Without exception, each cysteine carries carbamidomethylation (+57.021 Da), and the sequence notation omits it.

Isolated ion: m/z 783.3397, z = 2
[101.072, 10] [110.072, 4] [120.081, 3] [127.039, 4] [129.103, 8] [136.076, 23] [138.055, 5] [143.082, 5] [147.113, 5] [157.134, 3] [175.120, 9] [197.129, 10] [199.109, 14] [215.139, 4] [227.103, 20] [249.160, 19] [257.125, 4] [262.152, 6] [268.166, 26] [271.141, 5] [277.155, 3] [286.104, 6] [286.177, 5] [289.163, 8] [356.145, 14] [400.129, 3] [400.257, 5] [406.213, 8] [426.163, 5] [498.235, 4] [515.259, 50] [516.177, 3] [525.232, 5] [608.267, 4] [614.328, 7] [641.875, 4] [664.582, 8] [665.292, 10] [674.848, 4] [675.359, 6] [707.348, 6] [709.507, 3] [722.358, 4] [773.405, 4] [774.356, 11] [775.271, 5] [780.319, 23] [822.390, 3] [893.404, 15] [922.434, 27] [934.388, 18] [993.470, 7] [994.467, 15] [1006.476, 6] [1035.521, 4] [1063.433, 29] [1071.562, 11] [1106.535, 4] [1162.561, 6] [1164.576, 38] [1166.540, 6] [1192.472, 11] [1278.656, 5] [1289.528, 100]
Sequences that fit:
  LYPEECCVPEGGR (prob. 99%)
Molecular formula: C65H100N18O23S2
Cleavages seen: 9 of 12
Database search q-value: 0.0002
Species: Trypanosoma brucei
Observed mass: 1564.665 Da
Order not shown by the fragments: L1-Y2, P9-E10
Annotation: 1289.528 y11 | 515.259 y5 | 1063.433 y9 | 136.076 imm(Y) | 227.103 int. PE | 249.160 a2 | 934.388 y8 | 356.145 int. PEE | 199.109 int. PE-CO | 1192.472 y10 | 774.356 y7 | 197.129 int. VP | 175.120 y1 | 289.163 y3 | 614.328 y6 | 498.235 y5-NH3 | 277.155 b2 | 516.177 int. PEEC

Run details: The sample was taken from Trypanosoma brucei. Recorded for this sample: material: cells; time: bloodstream form. The protease here was trypsin. These spectra were measured on Q Exactive. The software merged each recognised isotope cluster into one peak at charge 1.